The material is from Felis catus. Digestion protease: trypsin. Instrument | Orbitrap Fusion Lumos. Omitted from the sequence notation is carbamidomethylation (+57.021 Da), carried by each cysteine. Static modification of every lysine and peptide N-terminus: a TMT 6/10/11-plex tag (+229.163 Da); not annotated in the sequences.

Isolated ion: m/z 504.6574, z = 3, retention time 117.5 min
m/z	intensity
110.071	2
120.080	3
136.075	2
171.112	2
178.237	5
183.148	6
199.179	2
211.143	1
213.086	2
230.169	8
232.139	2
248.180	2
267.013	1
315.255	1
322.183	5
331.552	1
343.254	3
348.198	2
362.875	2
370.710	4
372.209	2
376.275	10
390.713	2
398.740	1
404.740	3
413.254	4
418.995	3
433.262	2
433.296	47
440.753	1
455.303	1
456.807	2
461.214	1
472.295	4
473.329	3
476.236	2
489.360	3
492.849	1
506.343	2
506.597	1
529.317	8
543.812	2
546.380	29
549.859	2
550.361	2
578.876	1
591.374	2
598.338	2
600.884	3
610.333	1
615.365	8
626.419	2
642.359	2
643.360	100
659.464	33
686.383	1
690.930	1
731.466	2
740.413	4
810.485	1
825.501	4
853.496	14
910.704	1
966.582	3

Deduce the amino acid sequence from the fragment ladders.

The neutral mass of the precursor (m/z 504.6574, 3+) is 1510.950 Da.

y-ion series, C-terminus onward, starting at 19.018 (water plus a proton):
y1 376.275: +357.257 = K(+229.16)
y2 433.296: +57.021 = G
y3 546.380: +113.084 = L/I
y4 659.464: +113.084 = L/I
Last y ion to MH+: 852.49 = a gap (residues unknown)

b ions, from the N-terminus, starting at a proton (1.007):
b1 343.254: +342.247 = L/I with the terminal +229.16
b2 472.295: +129.041 = E
b3 529.317: +57.022 = G
b4 643.360: +114.043 = N
b5 740.413: +97.053 = P
b6 853.496: +113.083 = L/I
b7 966.582: +113.086 = L/I
From the last b ion to the whole peptide (MH+, less water): 527.37 = a gap (residues unknown)

Calculated mass 1510.949 Da; matched peptide LEGNPIILGK. Caveat: nothing in these steps tells L from I.

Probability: 99%
Labelled peaks: 171.112 -> internal LG, 183.148 -> internal PI-CO, 211.143 -> internal PI, 230.169 -> tag ion, 343.254 -> b1, 376.275 -> y1, 433.296 -> y2, 472.295 -> b2, 529.317 -> b3, 546.380 -> y3, 615.365 -> a4, 643.360 -> b4, 659.464 -> y4, 740.413 -> b5, 825.501 -> a6, 853.496 -> b6, 966.582 -> b7